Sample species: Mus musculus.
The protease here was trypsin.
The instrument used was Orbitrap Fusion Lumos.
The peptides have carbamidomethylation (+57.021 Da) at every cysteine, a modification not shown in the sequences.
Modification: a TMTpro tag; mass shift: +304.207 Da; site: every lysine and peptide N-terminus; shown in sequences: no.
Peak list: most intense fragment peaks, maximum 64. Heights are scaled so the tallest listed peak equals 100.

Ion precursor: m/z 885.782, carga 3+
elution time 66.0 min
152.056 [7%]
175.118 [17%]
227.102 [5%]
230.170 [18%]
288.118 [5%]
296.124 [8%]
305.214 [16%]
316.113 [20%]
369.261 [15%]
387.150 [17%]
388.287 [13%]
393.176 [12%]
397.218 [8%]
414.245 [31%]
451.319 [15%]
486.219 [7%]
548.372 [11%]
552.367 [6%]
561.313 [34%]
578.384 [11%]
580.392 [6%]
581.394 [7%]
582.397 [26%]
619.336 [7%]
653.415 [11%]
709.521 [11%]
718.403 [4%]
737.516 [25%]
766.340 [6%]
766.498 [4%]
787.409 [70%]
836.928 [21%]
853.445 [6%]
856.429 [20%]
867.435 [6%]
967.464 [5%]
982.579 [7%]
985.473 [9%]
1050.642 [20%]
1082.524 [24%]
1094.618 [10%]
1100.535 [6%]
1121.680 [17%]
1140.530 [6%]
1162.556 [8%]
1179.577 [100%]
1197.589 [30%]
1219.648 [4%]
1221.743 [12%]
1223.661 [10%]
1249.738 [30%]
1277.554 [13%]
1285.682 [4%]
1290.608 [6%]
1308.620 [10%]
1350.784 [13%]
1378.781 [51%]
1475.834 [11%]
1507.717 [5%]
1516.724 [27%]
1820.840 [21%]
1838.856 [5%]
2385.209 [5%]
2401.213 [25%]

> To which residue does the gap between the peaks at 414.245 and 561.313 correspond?
The gap is 147.068, which matches phenylalanine (F), residue mass 147.068.

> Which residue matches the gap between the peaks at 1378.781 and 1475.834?
Difference 97.053, in line with proline (P) (residue mass 97.053).

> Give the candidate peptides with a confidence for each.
{"KPSEAQEPPES(+79.97)PEFPAAR": "99%"}

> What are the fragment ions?
175.118,y1
227.102,EP internal
288.118,SEA internal
305.214,intact tag
369.261,b1^2
397.218,y4-NH3
414.245,y4
561.313,y5
709.521,a1
737.516,b1
787.409,y7
856.429,y8-H3PO4
985.473,y9-H3PO4
1050.642,b4
1082.524,y10-H3PO4
1121.680,b5
1179.577,y11-H3PO4
1221.743,a6
1249.738,b6
1277.554,y11
1308.620,y12-H3PO4
1350.784,a7
1378.781,b7
1475.834,b8
1507.717,y14-H3PO4
1820.840,y17-H3PO4

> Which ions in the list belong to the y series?
y1, y4, y5, y7 and y11.